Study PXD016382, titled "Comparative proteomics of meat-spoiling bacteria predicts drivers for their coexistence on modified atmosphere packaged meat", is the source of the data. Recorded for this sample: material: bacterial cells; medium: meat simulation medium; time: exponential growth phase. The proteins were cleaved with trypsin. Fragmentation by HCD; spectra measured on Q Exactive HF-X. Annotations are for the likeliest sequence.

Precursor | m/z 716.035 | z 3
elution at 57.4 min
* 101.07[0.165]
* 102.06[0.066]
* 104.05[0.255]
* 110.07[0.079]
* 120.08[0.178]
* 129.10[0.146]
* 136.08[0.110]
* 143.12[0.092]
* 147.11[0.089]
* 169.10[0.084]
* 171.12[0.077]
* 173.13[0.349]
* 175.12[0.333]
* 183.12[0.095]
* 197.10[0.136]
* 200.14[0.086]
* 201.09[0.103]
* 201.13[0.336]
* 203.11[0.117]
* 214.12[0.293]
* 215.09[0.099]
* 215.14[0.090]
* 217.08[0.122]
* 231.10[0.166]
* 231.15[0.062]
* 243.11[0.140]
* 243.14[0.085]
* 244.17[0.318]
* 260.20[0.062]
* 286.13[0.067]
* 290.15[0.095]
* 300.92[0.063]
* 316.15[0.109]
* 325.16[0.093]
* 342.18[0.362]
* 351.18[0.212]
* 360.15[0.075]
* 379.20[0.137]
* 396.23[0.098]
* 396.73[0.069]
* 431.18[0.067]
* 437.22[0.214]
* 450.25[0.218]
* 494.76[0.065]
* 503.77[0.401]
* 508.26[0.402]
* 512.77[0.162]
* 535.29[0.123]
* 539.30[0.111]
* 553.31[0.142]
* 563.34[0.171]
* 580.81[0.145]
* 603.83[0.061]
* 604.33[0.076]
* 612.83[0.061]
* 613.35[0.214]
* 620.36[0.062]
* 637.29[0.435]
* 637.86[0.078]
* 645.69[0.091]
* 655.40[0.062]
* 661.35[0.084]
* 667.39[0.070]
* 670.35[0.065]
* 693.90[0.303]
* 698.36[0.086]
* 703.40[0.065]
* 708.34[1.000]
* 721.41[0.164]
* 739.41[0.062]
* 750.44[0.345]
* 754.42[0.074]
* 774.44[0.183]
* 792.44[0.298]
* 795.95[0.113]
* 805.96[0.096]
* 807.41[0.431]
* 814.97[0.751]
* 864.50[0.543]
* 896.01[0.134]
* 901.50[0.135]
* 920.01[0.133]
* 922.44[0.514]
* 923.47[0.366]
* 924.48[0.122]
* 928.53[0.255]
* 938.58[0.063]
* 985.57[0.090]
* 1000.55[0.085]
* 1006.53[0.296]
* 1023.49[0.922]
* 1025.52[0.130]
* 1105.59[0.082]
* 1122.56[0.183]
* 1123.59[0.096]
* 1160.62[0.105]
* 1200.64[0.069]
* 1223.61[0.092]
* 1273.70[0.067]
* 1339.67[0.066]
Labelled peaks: 175.12 = y1 +R; 290.15 = y2 +D; 437.22 = y3 +F; 508.26 = y4 +A; 708.34 = y6 +AE; 807.41 = y7 +V; 922.44 = y8 +D; 1023.49 = y9 +T; 1122.56 = y10 +V; 1223.61 = y11 +T; 214.12 = b2 +VN; 351.18 = b3 +H; 450.25 = b4 +V; 563.34 = b5 +L; 620.36 = b6 +G; 721.41 = b7 +T; 792.44 = b8 +A; 396.73 = b8(2+); 512.77 = b10(2+) +MT; 612.83 = b12(2+) +VT; 1339.67 = b13 +D; 670.35 = b13(2+); 197.10 = b2-NH3; 703.40 = b7-H2O; 774.44 = b8-H2O; 1006.53 = b10-H2O; 503.77 = b10-H2O(2+); 1105.59 = b11-H2O; 553.31 = b11-H2O(2+); 603.83 = b12-H2O(2+); 661.35 = b13-H2O(2+); 143.12 = internal LG-CO; 171.12 = internal LG; 173.13 = internal TV-CO; 183.12 = internal TV-H2O; 201.13 = internal TV; 217.08 = internal TD; 316.15 = internal VTD; 102.06 = Imm-E; 104.05 = Imm-M; 110.07 = Imm-H; 120.08 = Imm-F; 604.33 = b12-H2O(2+)+i
Match: VNHVLGTAMTVTDVAEAFDR 99%
Modifications: none | Molecular formula: C92H148N26O31S | Theoretical neutral mass: 2145.0525 Da | Intensity explained: 52% | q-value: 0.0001 | Order taken from the database: V1-N2, A15-E16